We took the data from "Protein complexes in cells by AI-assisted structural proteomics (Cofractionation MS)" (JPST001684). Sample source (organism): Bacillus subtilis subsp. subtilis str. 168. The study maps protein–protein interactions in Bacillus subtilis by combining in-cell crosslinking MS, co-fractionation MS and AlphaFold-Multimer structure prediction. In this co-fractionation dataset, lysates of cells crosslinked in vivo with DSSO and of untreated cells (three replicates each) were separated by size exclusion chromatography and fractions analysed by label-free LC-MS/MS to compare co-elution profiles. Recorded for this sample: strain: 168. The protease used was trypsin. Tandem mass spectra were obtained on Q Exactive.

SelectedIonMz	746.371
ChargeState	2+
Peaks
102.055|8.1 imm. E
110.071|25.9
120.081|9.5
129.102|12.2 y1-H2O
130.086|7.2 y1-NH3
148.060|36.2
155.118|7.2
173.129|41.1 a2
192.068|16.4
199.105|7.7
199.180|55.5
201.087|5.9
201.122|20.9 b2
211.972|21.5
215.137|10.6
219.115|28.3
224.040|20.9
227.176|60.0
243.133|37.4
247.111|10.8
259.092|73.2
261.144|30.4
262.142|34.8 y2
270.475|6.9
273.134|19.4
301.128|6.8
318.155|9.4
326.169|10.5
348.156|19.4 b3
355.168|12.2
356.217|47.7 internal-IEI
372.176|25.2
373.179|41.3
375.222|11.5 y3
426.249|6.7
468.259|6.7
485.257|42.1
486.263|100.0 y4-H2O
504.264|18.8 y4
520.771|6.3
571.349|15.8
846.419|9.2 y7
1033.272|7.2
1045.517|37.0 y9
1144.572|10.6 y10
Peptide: SLM[Oxidation]VAQNDIEIDK
Assignment confidence: very high
PTMs: oxidation on M3 | Elemental formula: C62H106N16O24S | Theoretical neutral mass: 1490.7287 Da | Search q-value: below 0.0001 | Source protein: Asparagine synthetase [glutamine-hydrolyzing] 1 (asnB, P54420) | Position in protein: 166-178 | Order taken from the database: S1-L2, A5-Q6, N7-I9, D12-K13